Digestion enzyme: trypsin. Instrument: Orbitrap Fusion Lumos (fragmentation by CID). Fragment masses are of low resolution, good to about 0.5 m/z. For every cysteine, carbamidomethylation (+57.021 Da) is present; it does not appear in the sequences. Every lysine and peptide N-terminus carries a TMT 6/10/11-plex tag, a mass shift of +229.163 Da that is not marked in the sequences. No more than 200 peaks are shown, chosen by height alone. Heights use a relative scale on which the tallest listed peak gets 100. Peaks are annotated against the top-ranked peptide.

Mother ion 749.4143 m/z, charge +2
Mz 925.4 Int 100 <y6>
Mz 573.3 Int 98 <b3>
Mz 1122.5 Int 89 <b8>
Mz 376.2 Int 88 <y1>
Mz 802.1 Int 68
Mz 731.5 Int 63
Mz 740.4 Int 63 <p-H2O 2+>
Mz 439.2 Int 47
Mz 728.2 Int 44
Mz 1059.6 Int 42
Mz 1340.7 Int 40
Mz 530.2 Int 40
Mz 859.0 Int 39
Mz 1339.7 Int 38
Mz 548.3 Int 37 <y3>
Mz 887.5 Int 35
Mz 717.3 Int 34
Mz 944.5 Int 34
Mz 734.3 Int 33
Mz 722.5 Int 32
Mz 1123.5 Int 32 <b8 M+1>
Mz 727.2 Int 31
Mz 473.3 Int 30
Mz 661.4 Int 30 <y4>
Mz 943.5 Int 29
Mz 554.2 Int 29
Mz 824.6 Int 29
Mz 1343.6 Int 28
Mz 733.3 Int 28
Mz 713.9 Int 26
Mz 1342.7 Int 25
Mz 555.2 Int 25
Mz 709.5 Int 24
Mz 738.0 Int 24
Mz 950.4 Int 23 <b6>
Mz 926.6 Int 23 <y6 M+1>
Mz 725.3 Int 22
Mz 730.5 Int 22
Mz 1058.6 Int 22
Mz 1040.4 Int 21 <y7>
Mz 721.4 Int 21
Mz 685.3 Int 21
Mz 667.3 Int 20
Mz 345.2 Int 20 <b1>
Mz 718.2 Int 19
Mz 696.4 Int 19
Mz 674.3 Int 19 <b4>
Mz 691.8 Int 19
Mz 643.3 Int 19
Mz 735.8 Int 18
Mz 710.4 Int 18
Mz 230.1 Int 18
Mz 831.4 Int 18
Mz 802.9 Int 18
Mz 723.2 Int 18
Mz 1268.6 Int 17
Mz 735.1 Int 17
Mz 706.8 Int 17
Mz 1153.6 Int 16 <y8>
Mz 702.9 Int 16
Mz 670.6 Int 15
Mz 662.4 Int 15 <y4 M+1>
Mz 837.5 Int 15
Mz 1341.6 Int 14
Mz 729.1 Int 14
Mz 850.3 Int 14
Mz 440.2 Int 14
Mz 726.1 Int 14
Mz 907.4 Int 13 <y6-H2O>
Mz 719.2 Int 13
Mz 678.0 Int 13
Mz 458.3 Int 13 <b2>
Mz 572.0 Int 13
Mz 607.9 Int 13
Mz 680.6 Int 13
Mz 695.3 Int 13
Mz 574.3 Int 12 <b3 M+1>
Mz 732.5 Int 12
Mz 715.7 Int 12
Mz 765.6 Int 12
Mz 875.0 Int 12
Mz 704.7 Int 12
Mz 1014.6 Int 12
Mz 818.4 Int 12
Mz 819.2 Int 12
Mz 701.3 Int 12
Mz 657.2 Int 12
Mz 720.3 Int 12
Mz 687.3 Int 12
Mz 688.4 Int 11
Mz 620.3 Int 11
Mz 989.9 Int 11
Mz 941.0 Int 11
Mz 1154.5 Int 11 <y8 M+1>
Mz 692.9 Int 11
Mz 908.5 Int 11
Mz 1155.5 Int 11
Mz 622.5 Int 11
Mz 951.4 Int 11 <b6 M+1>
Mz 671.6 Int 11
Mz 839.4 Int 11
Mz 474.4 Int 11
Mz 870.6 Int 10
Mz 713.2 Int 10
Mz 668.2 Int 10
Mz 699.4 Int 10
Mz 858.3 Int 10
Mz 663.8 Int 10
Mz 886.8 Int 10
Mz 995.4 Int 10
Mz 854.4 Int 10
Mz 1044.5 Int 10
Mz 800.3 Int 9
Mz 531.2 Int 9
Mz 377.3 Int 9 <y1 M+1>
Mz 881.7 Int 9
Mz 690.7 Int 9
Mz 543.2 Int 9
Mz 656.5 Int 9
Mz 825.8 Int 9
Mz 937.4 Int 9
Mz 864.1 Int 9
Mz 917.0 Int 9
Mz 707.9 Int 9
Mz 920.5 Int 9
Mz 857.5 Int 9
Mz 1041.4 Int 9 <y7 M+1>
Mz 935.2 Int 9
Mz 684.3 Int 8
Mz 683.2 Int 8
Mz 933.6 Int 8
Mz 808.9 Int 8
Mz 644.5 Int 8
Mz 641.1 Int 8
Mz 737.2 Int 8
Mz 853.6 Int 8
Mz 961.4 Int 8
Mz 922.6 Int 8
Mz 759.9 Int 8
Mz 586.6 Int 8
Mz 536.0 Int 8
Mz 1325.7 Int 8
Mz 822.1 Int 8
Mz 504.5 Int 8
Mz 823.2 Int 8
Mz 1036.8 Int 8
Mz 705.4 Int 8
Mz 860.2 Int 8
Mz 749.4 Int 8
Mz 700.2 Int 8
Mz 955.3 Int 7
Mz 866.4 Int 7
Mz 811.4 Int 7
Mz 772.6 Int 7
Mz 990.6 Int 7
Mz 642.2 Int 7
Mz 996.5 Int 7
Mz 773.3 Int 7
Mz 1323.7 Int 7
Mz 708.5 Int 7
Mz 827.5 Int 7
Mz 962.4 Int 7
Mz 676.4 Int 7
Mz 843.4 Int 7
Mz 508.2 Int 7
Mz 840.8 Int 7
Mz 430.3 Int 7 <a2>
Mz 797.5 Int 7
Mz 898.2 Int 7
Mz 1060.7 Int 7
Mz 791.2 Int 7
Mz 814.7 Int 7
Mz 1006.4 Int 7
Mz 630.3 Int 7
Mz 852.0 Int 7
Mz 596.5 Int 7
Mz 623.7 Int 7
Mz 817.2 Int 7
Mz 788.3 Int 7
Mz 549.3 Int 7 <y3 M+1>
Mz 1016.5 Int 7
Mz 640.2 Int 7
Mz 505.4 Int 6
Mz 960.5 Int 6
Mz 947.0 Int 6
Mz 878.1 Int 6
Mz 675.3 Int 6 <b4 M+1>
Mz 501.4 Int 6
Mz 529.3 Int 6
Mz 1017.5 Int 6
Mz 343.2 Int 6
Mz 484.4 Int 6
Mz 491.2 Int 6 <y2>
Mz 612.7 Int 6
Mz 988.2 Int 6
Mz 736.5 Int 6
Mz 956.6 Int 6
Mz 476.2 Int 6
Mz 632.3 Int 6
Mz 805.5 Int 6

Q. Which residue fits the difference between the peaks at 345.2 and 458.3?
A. Here the gap is 113.1, a match for leucine or isoleucine (L/I) with its residue mass of 113.1.

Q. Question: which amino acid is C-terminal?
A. It is lysine (K).

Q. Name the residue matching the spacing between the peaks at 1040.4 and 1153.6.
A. The separation is 113.2, consistent with leucine or isoleucine (L/I) at residue mass 113.1.

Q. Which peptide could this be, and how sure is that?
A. DLDTYLGDK
Probability correct: 99%

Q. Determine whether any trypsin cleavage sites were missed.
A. Missed sites: 0.

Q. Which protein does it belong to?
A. Hematopoietic prostaglandin D synthase (Hpgds, Q9JHF7), residues 130 to 138.